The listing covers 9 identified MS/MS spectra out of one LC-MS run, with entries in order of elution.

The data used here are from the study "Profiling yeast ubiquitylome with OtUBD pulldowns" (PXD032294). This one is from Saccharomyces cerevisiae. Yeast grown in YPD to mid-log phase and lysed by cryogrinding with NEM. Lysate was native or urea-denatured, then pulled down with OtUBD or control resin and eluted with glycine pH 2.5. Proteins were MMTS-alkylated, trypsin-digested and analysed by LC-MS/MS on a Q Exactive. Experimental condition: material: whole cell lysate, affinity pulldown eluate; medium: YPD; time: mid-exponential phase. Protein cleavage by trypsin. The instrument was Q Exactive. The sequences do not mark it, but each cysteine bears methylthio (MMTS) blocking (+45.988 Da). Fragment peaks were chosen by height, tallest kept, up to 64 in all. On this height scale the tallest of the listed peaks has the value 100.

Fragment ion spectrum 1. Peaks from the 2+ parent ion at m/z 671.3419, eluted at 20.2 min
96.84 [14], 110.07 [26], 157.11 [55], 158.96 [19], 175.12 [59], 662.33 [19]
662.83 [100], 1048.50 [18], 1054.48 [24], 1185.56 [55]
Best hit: RHSYAQSSHIR
P(correct): 90%
Theoretical neutral mass: 1340.6698 Da
Bonds covered: 4 of 10
Measured neutral mass: 1340.669 Da
Peak annotations: 662.83 parent-NH3++ | 175.12 y1 | 157.11 y1-H2O | 1185.56 y10 | 110.07 imm(H) | 1054.48 b9 | 662.33 parent-H2O++ | 1048.50 y9

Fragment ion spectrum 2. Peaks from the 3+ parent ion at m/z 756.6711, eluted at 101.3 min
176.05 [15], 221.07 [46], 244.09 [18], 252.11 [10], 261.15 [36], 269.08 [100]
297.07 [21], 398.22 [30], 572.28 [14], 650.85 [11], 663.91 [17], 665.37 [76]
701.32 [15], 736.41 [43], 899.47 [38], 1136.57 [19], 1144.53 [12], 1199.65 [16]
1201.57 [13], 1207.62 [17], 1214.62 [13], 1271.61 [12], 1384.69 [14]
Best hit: FCEGTYHLAGPM[Oxidation]YAGPLHNK
P(correct): 90%
Theoretical neutral mass: 2266.9962 Da
Bonds covered: 9 of 19
Source protein: tRNA (guanine(26)-N(2))-dimethyltransferase, mitochondrial (TRM1, P15565)
Measured neutral mass: 2266.991 Da
Peak annotations: 269.08 a2 | 665.37 y6 | 736.41 y7 | 899.47 y8 | 261.15 y2 | 398.22 y3 | 297.07 b2 | 1207.62 y12-CH4SO | 572.28 y10++ | 1384.69 y13 | 1271.61 y12 | 252.11 internal HN

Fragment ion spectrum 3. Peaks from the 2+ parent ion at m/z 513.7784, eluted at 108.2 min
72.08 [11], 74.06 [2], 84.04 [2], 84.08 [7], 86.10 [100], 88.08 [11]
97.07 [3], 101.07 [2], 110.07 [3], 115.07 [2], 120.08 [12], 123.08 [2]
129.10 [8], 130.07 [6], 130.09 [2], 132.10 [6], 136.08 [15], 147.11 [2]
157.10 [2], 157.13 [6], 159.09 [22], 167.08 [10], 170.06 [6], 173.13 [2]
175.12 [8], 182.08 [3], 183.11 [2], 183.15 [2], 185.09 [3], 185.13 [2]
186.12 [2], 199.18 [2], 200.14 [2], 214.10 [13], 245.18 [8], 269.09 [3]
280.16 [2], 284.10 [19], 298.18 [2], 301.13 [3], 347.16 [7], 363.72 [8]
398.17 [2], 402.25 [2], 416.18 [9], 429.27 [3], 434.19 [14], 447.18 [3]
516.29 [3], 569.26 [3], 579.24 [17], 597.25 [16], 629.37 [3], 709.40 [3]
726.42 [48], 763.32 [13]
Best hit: WNPLNNLR
P(correct): 99%
Theoretical neutral mass: 1025.5407 Da
Bonds covered: 5 of 7
Source protein: Morphogenesis-related protein MSB1 (MSB1, P21339)
Measured neutral mass: 1025.542 Da
Peak annotations: 86.10 imm(L/I) | 726.42 y6 | 159.09 imm(W) | 284.10 b2-NH3 | 363.72 y6++ | 175.12 y1 | 629.37 y5 | 709.40 y6-NH3 | 516.29 y4 | 301.13 b2 | 402.25 y3

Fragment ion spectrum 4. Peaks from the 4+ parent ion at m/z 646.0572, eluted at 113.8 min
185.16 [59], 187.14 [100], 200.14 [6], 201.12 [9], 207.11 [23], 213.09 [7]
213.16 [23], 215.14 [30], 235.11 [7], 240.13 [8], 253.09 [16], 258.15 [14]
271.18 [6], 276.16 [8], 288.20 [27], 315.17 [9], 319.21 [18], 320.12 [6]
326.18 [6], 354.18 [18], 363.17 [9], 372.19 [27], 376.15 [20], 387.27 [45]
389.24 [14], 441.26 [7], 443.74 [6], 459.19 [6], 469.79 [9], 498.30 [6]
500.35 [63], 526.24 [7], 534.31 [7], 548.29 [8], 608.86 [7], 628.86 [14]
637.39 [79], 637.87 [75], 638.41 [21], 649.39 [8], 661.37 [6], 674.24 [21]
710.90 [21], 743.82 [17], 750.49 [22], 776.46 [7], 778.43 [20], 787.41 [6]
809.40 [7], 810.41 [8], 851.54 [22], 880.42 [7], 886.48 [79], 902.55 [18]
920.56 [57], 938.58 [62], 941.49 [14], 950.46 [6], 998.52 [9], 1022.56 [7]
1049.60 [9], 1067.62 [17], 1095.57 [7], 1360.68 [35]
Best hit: HDYEEKQEAIENPGYEFILEK
P(correct): 90%
Theoretical neutral mass: 2580.2020 Da
Bonds covered: 9 of 20
Source protein: Nuclear migration protein NUM1 (NUM1, Q00402)
Measured neutral mass: 2580.200 Da
Peak annotations: 674.24 b5 | 778.43 y6 | 743.82 b12++ | 253.09 b2 | 389.24 y3 | 941.49 y7 | 258.15 y2-H2O | 998.52 y8 | 276.16 y2 | 548.29 y9++ | 649.39 y5 | 1095.57 y9
Probable second peptide in the scan: LVSFQPDYVPQYHITK (3+, m/z 645.67): 213.16 b2 | 498.30 y4 | 661.37 y5 | 886.48 y7 | 950.46 b8 | 1360.68 y11

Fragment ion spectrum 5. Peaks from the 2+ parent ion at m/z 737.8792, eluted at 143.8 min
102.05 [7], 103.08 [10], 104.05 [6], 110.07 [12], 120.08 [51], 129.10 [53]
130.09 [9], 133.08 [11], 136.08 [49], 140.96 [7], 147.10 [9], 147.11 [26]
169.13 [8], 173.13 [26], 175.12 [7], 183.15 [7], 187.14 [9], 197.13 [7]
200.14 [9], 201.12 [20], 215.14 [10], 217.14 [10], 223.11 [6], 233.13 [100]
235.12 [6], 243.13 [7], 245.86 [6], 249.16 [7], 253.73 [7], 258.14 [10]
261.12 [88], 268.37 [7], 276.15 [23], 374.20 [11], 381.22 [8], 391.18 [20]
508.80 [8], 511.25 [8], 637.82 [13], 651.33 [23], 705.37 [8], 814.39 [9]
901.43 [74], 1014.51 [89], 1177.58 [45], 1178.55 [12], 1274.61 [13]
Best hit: LSPYLSYFIDEK
P(correct): 99%
Theoretical neutral mass: 1473.7391 Da
Bonds covered: 9 of 11
Source protein: Exocyst complex component SEC15 (SEC15, P22224)
Measured neutral mass: 1473.744 Da
Peak annotations: 233.13 internal PY-CO | 1014.51 y8 | 261.12 internal PY | 901.43 y7 | 129.10 y1-H2O | 120.08 imm(F) | 136.08 imm(Y) | 1177.58 y9 | 173.13 a2 | 147.11 y1 | 276.15 y2 | 651.33 y5 | 201.12 b2 | 391.18 y3 | 1274.61 y10 | 637.82 y10++ | 374.20 internal PYL | 258.14 y2-H2O | 130.09 y1-NH3 | 814.39 y6 | 511.25 internal LSYF | 102.05 imm(E)

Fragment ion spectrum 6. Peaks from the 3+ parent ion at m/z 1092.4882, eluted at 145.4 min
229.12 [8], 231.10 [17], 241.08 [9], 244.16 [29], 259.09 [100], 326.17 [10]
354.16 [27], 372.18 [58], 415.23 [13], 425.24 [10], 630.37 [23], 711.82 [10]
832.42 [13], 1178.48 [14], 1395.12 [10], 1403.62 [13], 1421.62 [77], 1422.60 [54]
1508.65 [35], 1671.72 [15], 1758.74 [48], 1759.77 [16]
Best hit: EEIVENSFNDNLLSYSPFDDDSDSKGNPK
P(correct): 90%
Theoretical neutral mass: 3274.4426 Da
Bonds covered: 9 of 28
Source protein: Protein ECM21 (ECM21, P38167)
Measured neutral mass: 3274.443 Da
Peak annotations: 259.09 b2 | 1421.62 y13 | 372.18 b3 | 1422.60 b25-NH3++ | 1758.74 y16 | 1508.65 y14 | 244.16 y2 | 354.16 b3-H2O | 231.10 a2 | 1671.72 y15 | 832.42 y8 | 1403.62 y13-H2O | 415.23 y4 | 241.08 b2-H2O | 229.12 internal VE

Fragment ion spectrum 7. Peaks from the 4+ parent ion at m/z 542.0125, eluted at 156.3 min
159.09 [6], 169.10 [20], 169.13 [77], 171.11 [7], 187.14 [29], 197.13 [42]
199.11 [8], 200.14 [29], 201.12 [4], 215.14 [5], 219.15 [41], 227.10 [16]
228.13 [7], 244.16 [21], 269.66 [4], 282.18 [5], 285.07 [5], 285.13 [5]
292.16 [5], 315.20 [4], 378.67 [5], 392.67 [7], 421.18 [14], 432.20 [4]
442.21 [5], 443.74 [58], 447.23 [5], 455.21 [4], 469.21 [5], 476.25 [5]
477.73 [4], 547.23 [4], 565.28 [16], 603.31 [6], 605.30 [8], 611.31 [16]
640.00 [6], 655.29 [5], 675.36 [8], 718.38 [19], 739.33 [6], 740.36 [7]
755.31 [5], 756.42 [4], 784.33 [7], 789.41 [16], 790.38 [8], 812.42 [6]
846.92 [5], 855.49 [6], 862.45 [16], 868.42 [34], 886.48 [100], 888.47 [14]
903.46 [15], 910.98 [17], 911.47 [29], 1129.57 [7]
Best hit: YKGYVIYCPELDFHFPK
P(correct): 90%
Theoretical neutral mass: 2164.0162 Da
Bonds covered: 7 of 16
Source protein: ATP-dependent permease PDR12 (PDR12, Q02785)
Measured neutral mass: 2164.021 Da
Peak annotations: 244.16 y2 | 565.28 y9++ | 611.31 b5 | 903.46 y7 | 675.36 y5 | 790.38 y6 | 1129.57 y9 | 292.16 b2

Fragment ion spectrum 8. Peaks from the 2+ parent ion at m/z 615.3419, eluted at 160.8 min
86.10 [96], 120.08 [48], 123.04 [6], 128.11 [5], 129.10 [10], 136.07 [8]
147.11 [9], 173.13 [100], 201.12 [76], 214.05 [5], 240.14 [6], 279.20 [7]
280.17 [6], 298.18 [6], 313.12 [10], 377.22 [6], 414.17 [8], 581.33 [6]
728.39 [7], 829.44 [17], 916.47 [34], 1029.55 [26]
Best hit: SLLSTFASYLK
P(correct): 99%
Theoretical neutral mass: 1228.6703 Da
Bonds covered: 6 of 10
Source protein: ARF guanine-nucleotide exchange factor 1 (GEA1, P47102)
Measured neutral mass: 1228.669 Da
Peak annotations: 173.13 a2 | 86.10 imm(L/I) | 201.12 b2 | 120.08 imm(F) | 916.47 y8 | 1029.55 y9 | 829.44 y7 | 129.10 y1-H2O | 147.11 y1 | 136.07 imm(Y) | 728.39 y6 | 581.33 y5

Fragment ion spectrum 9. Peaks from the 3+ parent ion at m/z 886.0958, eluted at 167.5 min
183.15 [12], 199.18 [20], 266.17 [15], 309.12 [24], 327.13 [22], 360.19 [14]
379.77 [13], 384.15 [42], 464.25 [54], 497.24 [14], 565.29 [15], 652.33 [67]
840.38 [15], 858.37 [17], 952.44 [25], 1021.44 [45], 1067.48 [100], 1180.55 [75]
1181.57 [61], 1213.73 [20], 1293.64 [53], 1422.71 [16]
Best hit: ESQGIDVEYLTQLLDNWSTGPYK
P(correct): 90%
Theoretical neutral mass: 2655.2704 Da
Bonds covered: 9 of 22
Source protein: Aromatic amino acid aminotransferase 2 (ARO9, P38840)
Measured neutral mass: 2655.266 Da
Peak annotations: 1067.48 y9 | 1180.55 y10 | 652.33 y6 | 464.25 y4 | 1293.64 y11 | 1021.44 b9 | 384.15 b4-H2O | 952.44 y8 | 327.13 b3-H2O | 858.37 b8 | 840.38 b8-H2O | 565.29 y5 | 497.24 b5-H2O